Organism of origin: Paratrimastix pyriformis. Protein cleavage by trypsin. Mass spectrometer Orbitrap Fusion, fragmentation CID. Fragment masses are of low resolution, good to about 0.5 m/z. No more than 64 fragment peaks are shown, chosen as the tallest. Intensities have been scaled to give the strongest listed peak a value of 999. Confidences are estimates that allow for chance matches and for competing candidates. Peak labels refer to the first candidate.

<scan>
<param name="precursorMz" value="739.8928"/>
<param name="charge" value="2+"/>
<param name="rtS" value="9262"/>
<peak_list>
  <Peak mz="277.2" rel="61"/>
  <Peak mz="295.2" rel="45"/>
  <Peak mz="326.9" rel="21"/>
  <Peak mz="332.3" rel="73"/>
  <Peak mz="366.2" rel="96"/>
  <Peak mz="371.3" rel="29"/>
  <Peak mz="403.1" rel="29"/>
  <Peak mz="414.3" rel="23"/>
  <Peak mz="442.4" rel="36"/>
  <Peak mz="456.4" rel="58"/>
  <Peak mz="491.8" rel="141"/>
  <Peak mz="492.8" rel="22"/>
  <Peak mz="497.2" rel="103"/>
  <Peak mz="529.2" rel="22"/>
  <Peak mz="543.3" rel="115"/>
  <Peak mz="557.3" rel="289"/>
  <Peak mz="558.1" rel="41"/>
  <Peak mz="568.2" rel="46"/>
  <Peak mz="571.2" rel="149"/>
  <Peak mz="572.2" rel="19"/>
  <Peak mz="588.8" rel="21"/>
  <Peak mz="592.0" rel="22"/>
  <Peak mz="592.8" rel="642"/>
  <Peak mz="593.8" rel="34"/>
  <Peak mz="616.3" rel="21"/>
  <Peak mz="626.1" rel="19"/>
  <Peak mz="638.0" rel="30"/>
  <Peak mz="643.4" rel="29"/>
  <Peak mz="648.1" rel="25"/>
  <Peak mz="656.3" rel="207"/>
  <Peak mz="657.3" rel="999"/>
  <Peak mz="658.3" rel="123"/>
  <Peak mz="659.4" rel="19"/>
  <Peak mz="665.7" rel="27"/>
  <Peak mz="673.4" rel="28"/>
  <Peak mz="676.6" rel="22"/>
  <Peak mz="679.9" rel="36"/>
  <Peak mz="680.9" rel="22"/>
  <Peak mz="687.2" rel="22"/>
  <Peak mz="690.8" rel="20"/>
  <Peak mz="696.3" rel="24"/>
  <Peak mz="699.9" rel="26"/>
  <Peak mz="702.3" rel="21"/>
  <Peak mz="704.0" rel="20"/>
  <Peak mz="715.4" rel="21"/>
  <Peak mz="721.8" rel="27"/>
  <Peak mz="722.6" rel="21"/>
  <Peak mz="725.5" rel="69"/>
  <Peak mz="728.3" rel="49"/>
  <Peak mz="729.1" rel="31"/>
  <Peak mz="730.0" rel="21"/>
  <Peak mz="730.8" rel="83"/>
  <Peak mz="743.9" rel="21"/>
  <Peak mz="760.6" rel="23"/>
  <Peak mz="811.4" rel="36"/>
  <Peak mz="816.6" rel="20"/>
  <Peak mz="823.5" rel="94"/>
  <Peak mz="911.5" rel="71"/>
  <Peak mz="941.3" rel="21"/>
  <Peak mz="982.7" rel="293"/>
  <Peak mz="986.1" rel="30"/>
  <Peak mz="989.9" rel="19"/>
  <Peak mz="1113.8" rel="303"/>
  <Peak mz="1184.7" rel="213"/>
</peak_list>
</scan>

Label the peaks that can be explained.
295.2 y2 +EF
366.2 y3 +A
497.2 y4 +M
568.2 y5 +A
823.5 y8 +SPA
414.3 b2 +[+229.1629]-LA
543.3 b3 +E
656.3 b4 +I
911.5 b7 +SPA
982.7 b8 +A
1113.8 b9 +M
1184.7 b10 +A
277.2 y2-H2O
725.5 b5-H2O
715.4 a5
730.8 precursor-H2O++

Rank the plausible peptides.
[+229.1629]-LAEISPAAMAEF
Posterior probability: 99%
Alternatives: -

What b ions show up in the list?
b2, b3, b4, b7, b8, b9 and b10.

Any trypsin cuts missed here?
No, none.

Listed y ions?
y2, y3, y4, y5 and y8.